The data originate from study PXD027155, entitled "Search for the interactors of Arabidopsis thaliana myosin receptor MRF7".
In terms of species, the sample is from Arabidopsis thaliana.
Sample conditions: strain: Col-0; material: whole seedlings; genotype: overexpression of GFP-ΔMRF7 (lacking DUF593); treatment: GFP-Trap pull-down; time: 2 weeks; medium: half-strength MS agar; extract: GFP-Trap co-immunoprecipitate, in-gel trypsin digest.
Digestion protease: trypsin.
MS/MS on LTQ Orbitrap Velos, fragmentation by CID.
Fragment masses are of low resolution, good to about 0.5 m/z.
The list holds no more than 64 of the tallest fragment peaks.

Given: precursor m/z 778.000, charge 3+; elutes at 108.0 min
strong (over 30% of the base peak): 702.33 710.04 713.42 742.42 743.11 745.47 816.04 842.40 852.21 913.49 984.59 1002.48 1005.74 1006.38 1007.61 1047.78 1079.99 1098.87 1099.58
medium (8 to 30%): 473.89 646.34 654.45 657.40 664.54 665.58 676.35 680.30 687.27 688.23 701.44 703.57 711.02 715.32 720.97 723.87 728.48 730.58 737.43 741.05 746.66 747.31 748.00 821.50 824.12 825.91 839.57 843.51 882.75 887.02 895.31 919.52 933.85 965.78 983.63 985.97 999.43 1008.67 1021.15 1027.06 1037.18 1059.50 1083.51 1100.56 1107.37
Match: GEIC[Propionamide]DINGTC[Carbamidomethyl]VDAAEDEFFR
Confidence: 0.35
Observed mass: 2330.978 Da
Peak assignments:
- y_5, 713.42
- y_6, 842.40
- y_14++, 816.04
- y_7, 913.49
- y_8, 984.59
- y_9, 1099.58
- b_6, 702.33
- b_18++, 1006.38
- y_6 isotope, 843.51
- y_9 isotope, 1100.56
- y_12++, 730.58